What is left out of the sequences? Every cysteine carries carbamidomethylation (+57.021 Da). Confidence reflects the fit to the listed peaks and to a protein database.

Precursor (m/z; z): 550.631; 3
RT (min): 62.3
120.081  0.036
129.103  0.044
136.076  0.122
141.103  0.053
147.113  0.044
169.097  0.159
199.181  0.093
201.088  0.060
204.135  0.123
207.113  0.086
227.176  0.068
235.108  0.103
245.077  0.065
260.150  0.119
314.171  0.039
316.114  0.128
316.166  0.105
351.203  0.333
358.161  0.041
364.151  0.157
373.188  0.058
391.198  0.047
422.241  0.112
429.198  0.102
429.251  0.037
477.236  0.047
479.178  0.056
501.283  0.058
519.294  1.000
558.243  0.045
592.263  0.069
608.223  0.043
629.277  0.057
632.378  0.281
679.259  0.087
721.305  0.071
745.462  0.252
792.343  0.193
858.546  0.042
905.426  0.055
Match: YAEIDEAILLPAFGK
Chance of being right: 99%
Alternatives: nothing close
Explained intensity: 92%
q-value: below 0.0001
Protein match: Levodione reductase (FUG_LOCUS331711, A0A2H3HNZ4)
Observed mass: 1648.871 Da
Matched peaks:
120.081,immonium F
129.103,y1-H2O
136.076,immonium Y
141.103,internal-PA-CO
147.113,y1
169.097,internal-PA
199.181,internal-IL-CO
201.088,internal-AE
204.135,y2
207.113,a2
227.176,internal-IL
235.108,b2
245.077,internal-DE
260.150,y5^2
314.171,internal-AEI
316.114,internal-DEA
316.166,internal-PAF
351.203,y3
358.161,internal-EID
364.151,b3
373.188,internal-PAFG
422.241,y4
429.198,internal-AEID
429.251,internal-LPAF
477.236,b4
519.294,y5
592.263,b5
632.378,y6
721.305,b6
745.462,y7
792.343,b7
858.546,y8
905.426,b8

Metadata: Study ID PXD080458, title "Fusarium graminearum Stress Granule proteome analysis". The origin of the sample is Fusarium graminearum. Sample details: extract: stress granule-enriched fraction. Enzyme used for proteolysis: trypsin. Note that the instrument was Q Exactive.